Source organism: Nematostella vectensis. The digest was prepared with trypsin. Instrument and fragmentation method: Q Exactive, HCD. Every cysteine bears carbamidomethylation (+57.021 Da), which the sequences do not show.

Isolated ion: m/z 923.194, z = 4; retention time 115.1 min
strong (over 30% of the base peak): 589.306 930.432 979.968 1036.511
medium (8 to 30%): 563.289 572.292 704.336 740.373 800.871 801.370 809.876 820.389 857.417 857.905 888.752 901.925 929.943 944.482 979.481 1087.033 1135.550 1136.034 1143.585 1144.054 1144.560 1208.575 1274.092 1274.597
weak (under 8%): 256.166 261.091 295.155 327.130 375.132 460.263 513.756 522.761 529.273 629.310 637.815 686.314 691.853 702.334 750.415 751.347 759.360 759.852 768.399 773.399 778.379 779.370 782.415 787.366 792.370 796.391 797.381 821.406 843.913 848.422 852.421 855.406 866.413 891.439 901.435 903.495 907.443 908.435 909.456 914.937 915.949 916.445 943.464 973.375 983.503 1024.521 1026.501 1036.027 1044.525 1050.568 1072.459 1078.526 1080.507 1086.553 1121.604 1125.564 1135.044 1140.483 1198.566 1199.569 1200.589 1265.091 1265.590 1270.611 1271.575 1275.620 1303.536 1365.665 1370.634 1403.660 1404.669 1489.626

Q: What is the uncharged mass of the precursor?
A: It is 3688.747 Da, since (m/z − 1.00728) × 4 gives that value.

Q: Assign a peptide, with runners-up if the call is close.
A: {"TKHENSVFTVMENTLVGYCPVTYTTLN(+0.98)ERER": 0.99}

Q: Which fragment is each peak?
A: 460.26 y3 +RER, 589.31 y4 +E, 295.16 y4^2+, 704.34 y5 +N(+0.98), 691.85 y11^2+, 740.37 y12^2+ +P, 820.39 y13^2+ +C, 901.93 y14^2+ +Y, 930.43 y15^2+ +G, 979.97 y16^2+ +V, 1036.51 y17^2+ +L, 1087.03 y18^2+ +T, 1144.05 y19^2+ +N, 1208.58 y20^2+ +E, 1274.09 y21^2+ +M, 916.45 y23^3+ +TV, 796.39 b7, 943.46 b8 +F, 1044.53 b9 +T, 522.76 b9^2+, 1143.59 b10 +V, 572.29 b10^2+, 1274.60 b11 +M, 637.82 b11^2+, 1403.66 b12 +E, 702.33 b12^2+, 759.36 b13^2+ +N, 809.88 b14^2+ +T, 866.41 b15^2+ +L, 915.95 b16^2+ +V, 944.48 b17^2+ +G, 686.31 y5-H2O, 901.44 y7-NH3, 1265.59 y10-H2O, 1365.67 y11-NH3, 1078.53 y18-NH3^2+, 1135.04 y19-H2O^2+, 1135.55 y19-NH3^2+, 1199.57 y20-H2O^2+, 1265.09 y21-H2O^2+, 778.38 b7-H2O, 779.37 b7-NH3, 1026.50 b9-H2O, 513.76 b9-H2O^2+, 1125.56 b10-H2O, 563.29 b10-H2O^2+, 629.31 b11-NH3^2+, 800.87 b14-H2O^2+, 801.37 b14-NH3^2+, 857.42 b15-H2O^2+, 857.91 b15-NH3^2+, 907.44 b16-NH3^2+, 768.40 a7, 261.09 int(ME), 375.13 int(MEN), 1144.56 y19^2+ 13C, 1404.67 b12 13C